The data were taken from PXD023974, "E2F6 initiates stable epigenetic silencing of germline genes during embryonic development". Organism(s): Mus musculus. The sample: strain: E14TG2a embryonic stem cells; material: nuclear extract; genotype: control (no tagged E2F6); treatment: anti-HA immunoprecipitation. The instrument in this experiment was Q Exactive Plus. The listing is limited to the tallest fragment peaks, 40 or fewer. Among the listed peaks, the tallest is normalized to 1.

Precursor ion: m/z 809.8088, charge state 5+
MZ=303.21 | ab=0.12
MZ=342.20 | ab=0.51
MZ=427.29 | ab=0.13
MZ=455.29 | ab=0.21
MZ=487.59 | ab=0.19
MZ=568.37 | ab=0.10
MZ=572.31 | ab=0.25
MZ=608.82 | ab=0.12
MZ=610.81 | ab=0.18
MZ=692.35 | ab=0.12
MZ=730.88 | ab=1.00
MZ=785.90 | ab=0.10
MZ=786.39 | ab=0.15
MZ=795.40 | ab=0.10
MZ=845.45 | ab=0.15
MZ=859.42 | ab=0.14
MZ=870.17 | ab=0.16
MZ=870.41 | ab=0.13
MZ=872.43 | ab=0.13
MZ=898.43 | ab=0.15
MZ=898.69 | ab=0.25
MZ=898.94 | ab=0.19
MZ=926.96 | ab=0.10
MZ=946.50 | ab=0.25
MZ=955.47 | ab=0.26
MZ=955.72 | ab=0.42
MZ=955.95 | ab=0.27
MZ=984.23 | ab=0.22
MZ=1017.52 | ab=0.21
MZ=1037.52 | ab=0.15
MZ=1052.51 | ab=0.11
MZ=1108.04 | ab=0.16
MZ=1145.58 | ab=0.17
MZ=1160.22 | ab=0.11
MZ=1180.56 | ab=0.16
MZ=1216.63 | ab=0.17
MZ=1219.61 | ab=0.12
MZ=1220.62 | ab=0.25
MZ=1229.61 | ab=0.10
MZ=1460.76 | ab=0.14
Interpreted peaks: none made
Potential peptides: no peptide assigned